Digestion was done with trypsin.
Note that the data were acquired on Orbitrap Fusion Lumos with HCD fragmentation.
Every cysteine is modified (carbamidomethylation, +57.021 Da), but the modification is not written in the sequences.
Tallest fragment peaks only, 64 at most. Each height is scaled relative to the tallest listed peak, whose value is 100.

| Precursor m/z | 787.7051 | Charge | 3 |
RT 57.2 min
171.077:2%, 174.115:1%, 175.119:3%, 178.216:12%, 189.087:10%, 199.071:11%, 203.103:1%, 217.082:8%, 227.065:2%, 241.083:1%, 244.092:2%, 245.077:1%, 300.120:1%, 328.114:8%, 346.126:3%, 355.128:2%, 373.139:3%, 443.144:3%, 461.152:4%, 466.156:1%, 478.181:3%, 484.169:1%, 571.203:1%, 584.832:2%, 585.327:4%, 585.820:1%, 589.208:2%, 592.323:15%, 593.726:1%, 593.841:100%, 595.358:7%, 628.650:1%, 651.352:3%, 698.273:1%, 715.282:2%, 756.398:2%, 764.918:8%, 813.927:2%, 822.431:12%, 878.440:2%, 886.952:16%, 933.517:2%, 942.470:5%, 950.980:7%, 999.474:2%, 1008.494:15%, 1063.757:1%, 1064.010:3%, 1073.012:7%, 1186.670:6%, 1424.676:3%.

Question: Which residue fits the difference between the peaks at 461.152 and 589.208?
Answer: The gap equals 128.056 and corresponds to glutamine (Q), which has a residue mass of 128.059.

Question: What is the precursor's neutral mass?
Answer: 2360.093 Da, i.e. (m/z − 1.00728) × 3.

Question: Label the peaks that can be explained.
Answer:
175.12 → y1 +R
592.32 → y5
933.52 → y8 +LID
1186.67 → y10 +PR
593.84 → y10^2
651.35 → y11^2 +D
764.92 → y13^2 +QV
822.43 → y14^2 +D
886.95 → y15^2 +E
950.98 → y16^2 +Q
1008.49 → y17^2 +D
1073.01 → y18^2 +E
217.08 → b2 +DT
346.13 → b3 +E
461.15 → b4 +D
589.21 → b5 +Q
584.83 → y10-H2O^2
585.33 → y10-NH3^2
756.40 → y13-NH3^2
878.44 → y15-NH3^2
942.47 → y16-NH3^2
1064.01 → y18-H2O^2
199.07 → b2-H2O
328.11 → b3-H2O
443.14 → b4-H2O
571.20 → b5-H2O
189.09 → a2
227.07 → ED-H2O internal
244.09 → DQ internal
245.08 → ED internal
595.36 → PRLID internal

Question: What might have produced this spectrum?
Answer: DTEDQEDQVDPRLIDGKMTR (99%)

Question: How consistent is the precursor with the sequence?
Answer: That is an error of +0.9 ppm, since the calculated m/z is 787.7044.

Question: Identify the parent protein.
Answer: Vitamin K-dependent protein C (EGK_05773, G7NB47), residues 247 to 266 (other genes whose proteins hold it: 1).

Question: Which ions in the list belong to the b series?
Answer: b2, b3, b4 and b5.

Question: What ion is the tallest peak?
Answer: The identity of the m/z 593.841 peak is y10^2: the last 10 residues (PRLIDGKMTR), charge 2+.